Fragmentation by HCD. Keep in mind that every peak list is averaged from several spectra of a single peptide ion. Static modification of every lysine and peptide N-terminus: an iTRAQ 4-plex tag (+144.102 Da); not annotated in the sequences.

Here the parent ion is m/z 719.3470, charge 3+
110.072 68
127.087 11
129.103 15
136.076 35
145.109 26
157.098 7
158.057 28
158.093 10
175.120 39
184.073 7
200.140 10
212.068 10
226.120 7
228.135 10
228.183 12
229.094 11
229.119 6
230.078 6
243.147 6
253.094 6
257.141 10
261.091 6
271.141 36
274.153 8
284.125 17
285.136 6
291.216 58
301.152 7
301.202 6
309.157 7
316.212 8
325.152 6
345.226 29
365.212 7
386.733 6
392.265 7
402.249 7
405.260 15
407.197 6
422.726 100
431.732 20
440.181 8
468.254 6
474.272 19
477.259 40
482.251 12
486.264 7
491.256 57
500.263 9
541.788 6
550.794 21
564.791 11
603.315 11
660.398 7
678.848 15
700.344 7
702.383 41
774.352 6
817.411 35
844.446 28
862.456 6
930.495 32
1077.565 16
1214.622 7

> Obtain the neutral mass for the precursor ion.
The m/z less the proton mass (1.00728), all multiplied by 3, is 2155.019 Da.

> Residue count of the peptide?
Residues: 15.

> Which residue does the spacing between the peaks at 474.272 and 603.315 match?
A gap of 129.043 fits glutamate (E), residue mass 129.043.

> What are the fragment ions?
175.120,y1+ +R
345.226,y3+ +GI
474.272,y4+ +E
603.315,y5+ +E
702.383,y6+ +V
817.411,y7+ +D
930.495,y8+ +I
1077.565,y9+ +F
1214.622,y10+ +H
274.153,b1+ +E
660.398,b3+ +KN
158.093,y1-NH3+
365.212,b4-H3PO4++
844.446,b5-H3PO4+
422.726,b5-H3PO4++
491.256,b6-H3PO4++
564.791,b7-H3PO4++
678.848,b9-H3PO4++
229.119,internal-ID
253.094,internal-DH
257.141,internal-HF-CO
285.136,internal-HF
110.072,Imm-H
145.109,intact tag

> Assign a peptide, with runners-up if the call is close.
EKNS[+79.9663]DHFIDVEEGIR (very strong)

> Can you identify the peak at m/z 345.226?
Peak at m/z 345.226, assigned y3+: the last 3 residues (GIR), charge 1+.

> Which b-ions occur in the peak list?
b1 and b3.